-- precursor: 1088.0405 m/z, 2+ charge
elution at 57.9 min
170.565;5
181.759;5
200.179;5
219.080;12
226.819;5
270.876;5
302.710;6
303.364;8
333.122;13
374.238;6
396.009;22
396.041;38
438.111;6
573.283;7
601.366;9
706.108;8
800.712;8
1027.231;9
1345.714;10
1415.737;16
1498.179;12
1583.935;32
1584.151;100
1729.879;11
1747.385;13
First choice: AM[Oxidation]NLENAASESIQQANLLNK
P(correct): 0.90
Lower-ranked matches: nothing close
Mods: oxidation on M2
Molecular formula: C89H151N27O34S
Monoisotopic mass: 2174.0637 Da
Source protein: Myb domain-containing protein (A0A3Q0KHA3)
Taxon: Schistosoma mansoni
Measured neutral mass: 2174.066 Da
Interpreted peaks: 219.080 -> b2; 333.122 -> b3; 374.238 -> y3; 601.366 -> y5; 1415.737 -> y13; 1729.879 -> y16

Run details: The sample originates from Schistosoma mansoni. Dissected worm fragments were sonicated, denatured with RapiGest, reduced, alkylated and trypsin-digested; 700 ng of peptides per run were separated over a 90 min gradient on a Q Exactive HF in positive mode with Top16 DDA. Recorded for this sample: material: esophageal fragment of adult worm; time: adult, 45 days after mouse infection. The protease here was trypsin. Instrument | Q Exactive HF.